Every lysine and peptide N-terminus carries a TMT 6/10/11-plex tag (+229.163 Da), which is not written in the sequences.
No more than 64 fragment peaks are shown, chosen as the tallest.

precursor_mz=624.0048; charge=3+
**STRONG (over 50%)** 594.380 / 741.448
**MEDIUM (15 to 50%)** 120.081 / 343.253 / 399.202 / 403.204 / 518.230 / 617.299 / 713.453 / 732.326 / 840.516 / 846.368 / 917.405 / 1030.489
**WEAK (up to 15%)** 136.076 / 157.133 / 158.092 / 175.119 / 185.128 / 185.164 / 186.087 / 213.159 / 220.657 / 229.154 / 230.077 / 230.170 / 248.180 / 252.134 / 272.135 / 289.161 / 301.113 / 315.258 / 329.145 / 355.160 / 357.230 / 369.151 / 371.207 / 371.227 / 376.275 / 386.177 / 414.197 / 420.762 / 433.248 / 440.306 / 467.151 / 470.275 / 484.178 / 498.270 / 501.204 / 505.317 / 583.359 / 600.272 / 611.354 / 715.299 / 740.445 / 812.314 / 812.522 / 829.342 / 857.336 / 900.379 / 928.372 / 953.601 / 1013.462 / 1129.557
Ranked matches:
#1 IPPGFVLANDVDNNR - 99%
Molecular formula: C80[13C]4H133N22[15N]O25
Calculated mass: 1868.9948 Da
Precursor error: -1.2 ppm
Observed mass: 1868.993 Da
Fragment matches: 175.119 (y1+), 289.161 (y2+), 403.204 (y3+), 518.230 (y4+), 617.299 (y5+), 732.326 (y6+), 846.368 (y7+), 917.405 (y8+), 1030.489 (y9+), 1129.557 (y10+), 343.253 (b1+), 440.306 (b2+), 594.380 (b4+), 741.448 (b5+), 840.516 (b6+), 953.601 (b7+), 158.092 (y1-NH3+), 272.135 (y2-NH3+), 386.177 (y3-NH3+), 501.204 (y4-NH3+), 600.272 (y5-NH3+), 715.299 (y6-NH3+), 829.342 (y7-NH3+), 900.379 (y8-NH3+), 1013.462 (y9-NH3+), 315.258 (a1+), 713.453 (a5+), 812.522 (a6+), 157.133 (int(LA-CO)), 185.128 (int(LA)), 185.164 (int(VL-CO)), 186.087 (int(AN)), 213.159 (int(VL)), 230.077 (int(ND)), 252.134 (int(PPG)), 301.113 (int(AND)), 329.145 (int(NDV)), 399.202 (int(PPGF)), 414.197 (int(LAND)), 498.270 (int(PPGFV)), 611.354 (int(PPGFVL)), 120.081 (F immonium), 230.170 (cleaved tag)

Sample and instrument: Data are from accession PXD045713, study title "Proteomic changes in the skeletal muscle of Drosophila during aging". The analysed material came from Drosophila melanogaster. The sample: run type: fraction series; strain: w1118; material: thorax (skeletal muscle), male; mixed conditions: age 1 week and 8 weeks; fraction: 2. The sample was digested using trypsin. The instrument was Orbitrap Fusion, and the fragmentation method was HCD.